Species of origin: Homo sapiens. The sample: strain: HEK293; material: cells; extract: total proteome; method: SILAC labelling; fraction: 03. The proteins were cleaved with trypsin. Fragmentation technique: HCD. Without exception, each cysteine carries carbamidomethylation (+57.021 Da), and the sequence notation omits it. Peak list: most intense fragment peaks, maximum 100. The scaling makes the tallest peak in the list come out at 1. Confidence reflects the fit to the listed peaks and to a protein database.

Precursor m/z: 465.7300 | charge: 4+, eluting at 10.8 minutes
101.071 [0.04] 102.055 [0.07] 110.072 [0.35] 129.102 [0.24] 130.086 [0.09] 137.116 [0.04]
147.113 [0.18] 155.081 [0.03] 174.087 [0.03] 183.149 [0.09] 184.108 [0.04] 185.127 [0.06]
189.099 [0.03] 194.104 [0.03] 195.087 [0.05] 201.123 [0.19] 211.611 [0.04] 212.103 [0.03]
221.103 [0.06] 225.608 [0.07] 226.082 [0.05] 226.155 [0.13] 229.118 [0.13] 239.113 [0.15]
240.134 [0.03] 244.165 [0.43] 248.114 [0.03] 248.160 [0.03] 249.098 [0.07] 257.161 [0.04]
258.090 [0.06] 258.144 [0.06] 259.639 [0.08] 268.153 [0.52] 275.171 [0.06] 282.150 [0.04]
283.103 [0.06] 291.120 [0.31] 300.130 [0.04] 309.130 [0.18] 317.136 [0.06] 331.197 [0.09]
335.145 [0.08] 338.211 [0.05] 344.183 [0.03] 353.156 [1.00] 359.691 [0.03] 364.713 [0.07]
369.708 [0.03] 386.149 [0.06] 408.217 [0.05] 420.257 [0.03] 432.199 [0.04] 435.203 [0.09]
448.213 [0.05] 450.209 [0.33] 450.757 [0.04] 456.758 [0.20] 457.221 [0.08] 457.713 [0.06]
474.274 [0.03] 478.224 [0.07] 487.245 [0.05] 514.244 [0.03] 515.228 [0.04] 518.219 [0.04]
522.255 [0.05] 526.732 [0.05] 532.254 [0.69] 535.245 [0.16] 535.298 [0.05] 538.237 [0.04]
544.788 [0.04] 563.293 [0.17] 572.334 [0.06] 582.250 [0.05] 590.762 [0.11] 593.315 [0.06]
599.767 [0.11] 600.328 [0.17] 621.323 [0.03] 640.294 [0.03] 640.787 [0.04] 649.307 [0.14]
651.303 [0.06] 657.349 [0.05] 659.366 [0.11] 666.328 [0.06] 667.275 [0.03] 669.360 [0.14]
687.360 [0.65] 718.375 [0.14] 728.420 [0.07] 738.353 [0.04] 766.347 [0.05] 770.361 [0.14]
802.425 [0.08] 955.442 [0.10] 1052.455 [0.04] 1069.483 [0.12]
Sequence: HTNPIVENGQTHPCQK
ID confidence: 0.90
Monoisotopic mass: 1858.8744 Da | Share of listed intensity explained: 51% | Organism: Homo sapiens | Neutral mass: 1858.891 Da | Residues the ladder does not order: H1-T2, G9-Q10, T11-H12
Interpreted peaks: 353.156 = b3, 532.254 = y4, 110.072 = immonium H, 450.209 = b4, 129.102 = y1-H2O, 201.123 = VE-CO internal, 147.113 = y1, 563.293 = b5, 535.245 = y9²⁺, 239.113 = b2, 649.307 = y11²⁺, 770.361 = y6, 229.118 = VE internal, 1069.483 = y9, 599.767 = y10²⁺, 590.762 = y10-H2O²⁺, 955.442 = y8, 130.086 = y1-NH3, 435.203 = y3, 335.145 = b3-H2O, 102.055 = immonium E, 225.608 = b4²⁺, 478.224 = y8²⁺, 258.144 = y2-NH3, 386.149 = PCQ internal, 258.090 = PC internal, 221.103 = b2-H2O, 275.171 = y2, 526.732 = y9-NH3²⁺, 535.298 = a5, 640.787 = y11-NH3²⁺, 257.161 = y2-H2O, 184.108 = NP-CO internal, 101.071 = immonium Q, 282.150 = b5²⁺, 432.199 = b4-H2O, 1052.455 = y9-NH3, 515.228 = y4-NH3, 300.130 = NGQ internal, 640.294 = y11-H2O²⁺, 212.103 = NP internal, 514.244 = y4-H2O